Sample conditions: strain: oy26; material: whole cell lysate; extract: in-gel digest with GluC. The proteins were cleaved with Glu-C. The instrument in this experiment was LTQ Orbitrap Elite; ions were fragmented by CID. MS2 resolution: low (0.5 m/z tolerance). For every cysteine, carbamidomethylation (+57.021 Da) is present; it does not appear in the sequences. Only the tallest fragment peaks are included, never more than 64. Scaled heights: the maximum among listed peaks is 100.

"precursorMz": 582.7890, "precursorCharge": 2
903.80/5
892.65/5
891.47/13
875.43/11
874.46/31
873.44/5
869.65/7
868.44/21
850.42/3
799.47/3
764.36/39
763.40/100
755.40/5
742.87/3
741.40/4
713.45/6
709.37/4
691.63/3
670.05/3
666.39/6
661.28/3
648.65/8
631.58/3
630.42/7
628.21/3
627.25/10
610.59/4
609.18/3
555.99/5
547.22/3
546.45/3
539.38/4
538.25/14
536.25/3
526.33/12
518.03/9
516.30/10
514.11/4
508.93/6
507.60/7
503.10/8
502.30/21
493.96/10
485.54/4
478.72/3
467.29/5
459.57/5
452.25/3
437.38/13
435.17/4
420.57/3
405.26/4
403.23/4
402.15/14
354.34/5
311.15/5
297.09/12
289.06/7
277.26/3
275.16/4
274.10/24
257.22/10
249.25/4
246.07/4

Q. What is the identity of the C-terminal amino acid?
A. It is aspartate (D).

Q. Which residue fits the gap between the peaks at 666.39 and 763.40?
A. For a gap of 97.01, the match is proline (P), with residue mass 97.05.

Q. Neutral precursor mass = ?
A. The calculation (m/z − 1.00728) × 2 returns 1163.563 Da.

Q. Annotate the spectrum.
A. 297.09: y2; 538.25: y4; 666.39: y6; 763.40: y7; 891.47: y8; 526.33: y9++; 274.10: b2; 402.15: b3; 627.25: b6; 755.40: b7; 868.44: b8; 516.30: b9++; 873.44: y8-H2O; 874.46: y8-NH3; 437.38: y8-H2O++; 850.42: b8-H2O; 246.07: a2; 403.23: b3 M+1; 539.38: y4 M+1; 628.21: b6 M+1; 764.36: y7 M+1; 875.43: y8-NH3 M+1; 892.65: y8 M+1

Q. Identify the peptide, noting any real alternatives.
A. LCQPGAKIYD
P(correct): 99%